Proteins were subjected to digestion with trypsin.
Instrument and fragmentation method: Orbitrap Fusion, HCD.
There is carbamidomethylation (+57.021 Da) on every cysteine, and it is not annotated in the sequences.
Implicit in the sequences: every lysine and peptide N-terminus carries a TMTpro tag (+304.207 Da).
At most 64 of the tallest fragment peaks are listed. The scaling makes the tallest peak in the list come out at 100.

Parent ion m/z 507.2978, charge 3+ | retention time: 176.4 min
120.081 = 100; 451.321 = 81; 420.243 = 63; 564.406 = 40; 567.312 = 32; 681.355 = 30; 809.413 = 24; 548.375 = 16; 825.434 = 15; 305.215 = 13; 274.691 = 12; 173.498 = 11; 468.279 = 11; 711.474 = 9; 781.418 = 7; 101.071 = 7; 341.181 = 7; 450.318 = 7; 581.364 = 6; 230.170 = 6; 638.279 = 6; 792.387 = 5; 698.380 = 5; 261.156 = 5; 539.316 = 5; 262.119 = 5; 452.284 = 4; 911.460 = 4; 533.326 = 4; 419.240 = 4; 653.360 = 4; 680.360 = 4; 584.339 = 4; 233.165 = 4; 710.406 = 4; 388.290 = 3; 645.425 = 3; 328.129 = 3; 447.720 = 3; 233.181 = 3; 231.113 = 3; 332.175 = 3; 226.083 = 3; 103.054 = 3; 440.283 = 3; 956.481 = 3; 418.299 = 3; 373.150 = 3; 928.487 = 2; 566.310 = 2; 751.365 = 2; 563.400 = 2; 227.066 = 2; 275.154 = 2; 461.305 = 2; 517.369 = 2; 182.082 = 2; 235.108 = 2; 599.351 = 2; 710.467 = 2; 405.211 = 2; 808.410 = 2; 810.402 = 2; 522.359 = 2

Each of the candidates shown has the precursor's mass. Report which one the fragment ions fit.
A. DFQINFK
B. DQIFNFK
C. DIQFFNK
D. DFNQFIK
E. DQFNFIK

Candidate D: DFNQFIK. The counts of b and y ions that match are 3 for A, 2 for B, 3 for C, 8 for D and 6 for E.

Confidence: near certain
What each peak is: [(451.321, "y(1)+ +K"), (564.406, "y(2)+ +I"), (711.474, "y(3)+ +F"), (420.243, "b(1)+ +D"), (567.312, "b(2)+ +F"), (681.355, "b(3)+ +N"), (809.413, "b(4)+ +Q"), (956.481, "b(5)+ +F"), (792.387, "b(4)-NH3+"), (539.316, "a(2)+"), (653.360, "a(3)+"), (781.418, "a(4)+"), (928.487, "a(5)+"), (262.119, "internal-FN"), (101.071, "imm(Q)"), (120.081, "imm(F)"), (305.215, "cleaved tag")]